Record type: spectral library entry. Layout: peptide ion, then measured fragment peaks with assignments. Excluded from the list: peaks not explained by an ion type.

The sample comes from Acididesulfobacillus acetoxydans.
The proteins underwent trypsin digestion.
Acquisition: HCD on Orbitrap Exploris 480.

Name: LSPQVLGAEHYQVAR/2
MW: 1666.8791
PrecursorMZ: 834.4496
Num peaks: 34
101.072 4 immonium Q
110.072 7 immonium H
175.120 8 y1
198.124 6 int(PQ-28)
226.120 42 int(PQ)
246.158 5 y2
325.189 33 int(PQV)
345.225 5 y3
412.222 9 int(SPQV)
426.235 7 b4
438.275 9 int(PQVL)
473.285 6 y4
497.312 5 a5
515.761 3 y9^2
525.308 14 b5
572.299 6 y10^2
621.833 6 y11^2
622.334 7 y11^2 isotope
636.354 9 y5
638.385 6 b6
677.355 5 y12-17^2
685.868 4 y12^2
725.887 5 y13-17^2
734.392 80 y13^2
734.894 100 y13^2 isotope
773.411 16 y6
777.910 10 y14^2
902.450 12 y7
973.494 13 y8
1030.513 69 y9
1143.598 53 y10
1242.669 25 y11
1370.718 4 y12
1371.713 5 y12 isotope
Conf.: 99%